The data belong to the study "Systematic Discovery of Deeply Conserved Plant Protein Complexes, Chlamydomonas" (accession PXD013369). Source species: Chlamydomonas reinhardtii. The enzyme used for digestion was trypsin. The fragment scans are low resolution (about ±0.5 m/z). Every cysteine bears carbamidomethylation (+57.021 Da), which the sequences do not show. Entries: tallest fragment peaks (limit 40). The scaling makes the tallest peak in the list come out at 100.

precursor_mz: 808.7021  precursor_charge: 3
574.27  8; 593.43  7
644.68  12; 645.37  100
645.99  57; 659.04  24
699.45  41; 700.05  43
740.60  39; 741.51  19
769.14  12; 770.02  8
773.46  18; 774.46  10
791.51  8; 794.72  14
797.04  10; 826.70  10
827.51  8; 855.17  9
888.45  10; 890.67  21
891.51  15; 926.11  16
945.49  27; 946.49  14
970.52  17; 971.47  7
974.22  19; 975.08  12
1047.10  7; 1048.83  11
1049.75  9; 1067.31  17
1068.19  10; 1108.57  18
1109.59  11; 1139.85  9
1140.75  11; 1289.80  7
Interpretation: YKGEPHVCITMYGDGAANQGQK - 99%
Precursor error: -6.3 ppm
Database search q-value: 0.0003
Protein: Pyruvate dehydrogenase E1 component subunit alpha (CHLRE_07g337650v5, A0A2K3DKC3)
Organism: Chlamydomonas reinhardtii
Peaks accounted for:
574.27  8 (y5); 593.43  7 (b10++)
644.68  12 (unassigned); 645.37  100 (y6)
645.99  57 (unassigned); 659.04  24 (b11++)
699.45  41 (y7-NH3); 700.05  43 (unassigned)
740.60  39 (b12++); 741.51  19 (unassigned)
769.14  12 (b13++); 770.02  8 (unassigned)
773.46  18 (y8); 774.46  10 (y8 M+1)
791.51  8 (unassigned); 794.72  14 (unassigned)
797.04  10 (unassigned); 826.70  10 (b14++)
827.51  8 (unassigned); 855.17  9 (b15++)
888.45  10 (y9); 890.67  21 (b16++)
891.51  15 (unassigned); 926.11  16 (unassigned)
945.49  27 (y10); 946.49  14 (y10 M+1)
970.52  17 (unassigned); 971.47  7 (unassigned)
974.22  19 (y18++ or b18-H2O++); 975.08  12 (unassigned)
1047.10  7 (b19++); 1048.83  11 (unassigned)
1049.75  9 (unassigned); 1067.31  17 (y20++)
1068.19  10 (unassigned); 1108.57  18 (y11)
1109.59  11 (y11 M+1); 1139.85  9 (b21++)
1140.75  11 (unassigned); 1289.80  7 (unassigned)